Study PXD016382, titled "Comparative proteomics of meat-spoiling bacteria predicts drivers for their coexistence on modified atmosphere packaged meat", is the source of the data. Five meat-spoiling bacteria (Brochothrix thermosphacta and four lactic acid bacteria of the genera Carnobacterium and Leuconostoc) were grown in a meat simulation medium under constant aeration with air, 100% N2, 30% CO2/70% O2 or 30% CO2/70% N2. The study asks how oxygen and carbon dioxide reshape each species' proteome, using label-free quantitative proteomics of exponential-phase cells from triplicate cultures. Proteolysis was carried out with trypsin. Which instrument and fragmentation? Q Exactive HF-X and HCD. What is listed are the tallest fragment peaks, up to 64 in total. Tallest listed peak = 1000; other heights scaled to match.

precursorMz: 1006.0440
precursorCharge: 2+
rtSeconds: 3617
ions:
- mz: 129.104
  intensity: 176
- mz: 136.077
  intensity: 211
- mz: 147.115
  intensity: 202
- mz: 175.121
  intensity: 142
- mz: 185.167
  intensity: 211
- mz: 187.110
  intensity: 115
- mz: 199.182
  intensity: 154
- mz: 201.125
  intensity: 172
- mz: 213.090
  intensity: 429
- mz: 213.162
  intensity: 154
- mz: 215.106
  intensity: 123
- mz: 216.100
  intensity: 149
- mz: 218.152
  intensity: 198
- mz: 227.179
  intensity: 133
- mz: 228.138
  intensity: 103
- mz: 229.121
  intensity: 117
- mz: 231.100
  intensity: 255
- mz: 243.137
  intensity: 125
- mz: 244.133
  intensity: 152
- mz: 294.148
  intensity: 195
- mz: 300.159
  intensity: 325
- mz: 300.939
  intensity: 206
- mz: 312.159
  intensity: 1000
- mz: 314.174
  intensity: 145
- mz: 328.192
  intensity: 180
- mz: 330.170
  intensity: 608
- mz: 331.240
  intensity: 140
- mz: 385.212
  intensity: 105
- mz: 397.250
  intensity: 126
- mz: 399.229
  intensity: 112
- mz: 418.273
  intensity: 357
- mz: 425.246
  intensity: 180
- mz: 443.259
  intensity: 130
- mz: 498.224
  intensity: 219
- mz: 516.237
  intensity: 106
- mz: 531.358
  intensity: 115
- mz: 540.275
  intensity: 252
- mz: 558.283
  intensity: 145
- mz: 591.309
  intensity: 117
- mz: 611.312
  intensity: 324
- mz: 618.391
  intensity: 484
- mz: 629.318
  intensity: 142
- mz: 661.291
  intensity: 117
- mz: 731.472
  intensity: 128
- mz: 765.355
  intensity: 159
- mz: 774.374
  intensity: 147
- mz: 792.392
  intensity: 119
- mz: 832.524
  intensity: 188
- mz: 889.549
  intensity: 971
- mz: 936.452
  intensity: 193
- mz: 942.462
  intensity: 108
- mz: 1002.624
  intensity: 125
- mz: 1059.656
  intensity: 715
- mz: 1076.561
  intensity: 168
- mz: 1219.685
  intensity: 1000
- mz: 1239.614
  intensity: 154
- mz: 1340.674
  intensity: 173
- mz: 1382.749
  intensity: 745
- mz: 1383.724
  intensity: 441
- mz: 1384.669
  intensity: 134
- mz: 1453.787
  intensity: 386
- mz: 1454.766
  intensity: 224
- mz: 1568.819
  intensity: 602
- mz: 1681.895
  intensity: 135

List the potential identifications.
ETVIDAYC[Carbamidomethyl]GIGTISLSLAK
Confidence: high

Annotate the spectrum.
312.159,b3-18
1219.685,y12
889.549,y9
1382.749,y13
1059.656,y11
330.170,b3
1568.819,y15
618.391,y6
213.090,b2-18
1453.787,y14
418.273,y4
300.159,int(IDA)
611.312,b6-18
231.100,b2
540.275,b5-18
136.077,immonium Y
185.167,int(VI-28)
147.115,y1
218.152,y2
832.524,y8
425.246,b4-18
328.192,int(VID)
129.104,y1-18
201.125,y2-17
213.162,int(VI)
774.374,b7-18
558.283,b5
629.318,b6
331.240,y3
1681.895,y16
443.259,b4
731.472,y7
1002.624,y10
792.392,b7
229.121,int(ID)
531.358,y5
399.229,int(VIDA)
228.138,int(GIG)

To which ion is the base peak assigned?
The peak at m/z 312.159 is assigned to b3-18, which represents the first 3 residues (ETV), charge 1+ after loss of water.